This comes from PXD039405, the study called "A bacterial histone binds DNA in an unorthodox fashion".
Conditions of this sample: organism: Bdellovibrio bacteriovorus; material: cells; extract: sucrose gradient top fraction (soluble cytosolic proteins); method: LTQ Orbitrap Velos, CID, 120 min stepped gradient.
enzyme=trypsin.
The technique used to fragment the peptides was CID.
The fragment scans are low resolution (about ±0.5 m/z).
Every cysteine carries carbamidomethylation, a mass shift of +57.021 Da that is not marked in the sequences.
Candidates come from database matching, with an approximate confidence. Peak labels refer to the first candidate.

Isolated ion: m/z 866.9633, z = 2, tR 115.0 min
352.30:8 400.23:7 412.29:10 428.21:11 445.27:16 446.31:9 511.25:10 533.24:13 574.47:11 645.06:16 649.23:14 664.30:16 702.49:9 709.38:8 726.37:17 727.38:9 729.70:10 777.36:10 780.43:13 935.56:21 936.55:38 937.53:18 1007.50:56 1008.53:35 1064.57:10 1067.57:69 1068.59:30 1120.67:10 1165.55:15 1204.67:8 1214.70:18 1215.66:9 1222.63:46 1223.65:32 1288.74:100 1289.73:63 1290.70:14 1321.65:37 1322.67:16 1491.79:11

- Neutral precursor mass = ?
  Take the m/z, subtract 1.00728, multiply what remains by 2, and you get 1731.912 Da.

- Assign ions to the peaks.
  - 533.24: y_5
- 664.30: y_6 +M
- 777.36: y_7 +I
- 935.56: y_9 +SA
- 1064.57: y_10 +E
- 1165.55: y_11 +T
- 1222.63: y_12 +G
- 1321.65: y_13 +V
- 1491.79: y_15 +AV
- 412.29: b_4
- 511.25: b_5 +V
- 428.21: y_4-18
- 574.47: y_11-18^2
- 1204.67: y_12-18
- 780.43: b_8-18
- 1223.65: y_12 M+1
- 1322.67: y_13 M+1

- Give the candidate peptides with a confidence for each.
  IQAVVGTESAIMSGIEK (99%)

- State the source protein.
  Type IV-A pilus assembly ATPase PilB (B9G79_11295, A0A1Z3N9H4, Bdellovibrio bacteriovorus), residues 122 to 138.

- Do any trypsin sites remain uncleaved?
  No site was missed.

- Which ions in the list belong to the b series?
  b4 and b5.

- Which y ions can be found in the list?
  y5, y6, y7, y9, y10, y11, y12, y13 and y15.